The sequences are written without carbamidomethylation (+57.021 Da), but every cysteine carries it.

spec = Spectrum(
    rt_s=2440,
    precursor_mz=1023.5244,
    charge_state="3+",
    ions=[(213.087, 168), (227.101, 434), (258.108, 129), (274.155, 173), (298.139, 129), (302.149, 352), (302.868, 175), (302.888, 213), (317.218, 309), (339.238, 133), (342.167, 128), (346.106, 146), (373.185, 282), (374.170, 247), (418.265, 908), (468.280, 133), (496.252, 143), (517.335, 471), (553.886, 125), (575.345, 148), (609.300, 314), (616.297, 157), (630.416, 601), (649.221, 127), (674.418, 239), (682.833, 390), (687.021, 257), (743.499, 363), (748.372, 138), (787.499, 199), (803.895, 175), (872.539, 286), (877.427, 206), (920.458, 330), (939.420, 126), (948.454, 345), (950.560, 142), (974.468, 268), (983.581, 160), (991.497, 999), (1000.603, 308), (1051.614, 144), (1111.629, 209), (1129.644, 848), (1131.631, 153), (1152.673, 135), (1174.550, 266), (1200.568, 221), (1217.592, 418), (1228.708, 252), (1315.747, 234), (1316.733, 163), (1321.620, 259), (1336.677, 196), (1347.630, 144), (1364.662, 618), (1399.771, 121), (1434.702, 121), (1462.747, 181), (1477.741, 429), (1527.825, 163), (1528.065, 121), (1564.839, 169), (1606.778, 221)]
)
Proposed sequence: [Delta:H(2)C(2)]-QFAPIHAEAPEFIEM[Oxidation]SVEQEILVTGIK [0.80]
Neutral mass: 3067.551 Da
Peak identities:
- 227.101: PE internal
- 258.108: EQ internal
- 274.155: a(2)
- 298.139: EAP internal
- 302.149: b(2)
- 317.218: y(3)
- 373.185: b(3)
- 374.170: PEF internal
- 418.265: y(4)
- 496.252: b(9) 2+
- 517.335: y(5)
- 609.300: b(11) 2+
- 616.297: PEFIE internal
- 630.416: y(6)
- 682.833: b(12) 2+
- 743.499: y(7)
- 803.895: b(14) 2+
- 872.539: y(8)
- 920.458: b(8)
- 974.468: b(9)-NH3
- 983.581: y(9)-NH3
- 991.497: b(9)
- 1000.603: y(9)
- 1111.629: y(10)-H2O
- 1129.644: y(10)
- 1200.568: b(11)-NH3
- 1217.592: b(11)
- 1228.708: y(11)
- 1315.747: y(12)
- 1347.630: b(12)-NH3
- 1364.662: b(12)
- 1477.741: b(13)
- 1527.825: y(14)-CH4SO
- 1606.778: b(14)

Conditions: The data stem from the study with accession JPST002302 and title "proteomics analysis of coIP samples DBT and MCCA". organism=Mus musculus. Conditions of this sample: genotype: wild type; treatment: IgG control pull-down. Digestion was done with trypsin. Run on Q Exactive, fragmented with HCD.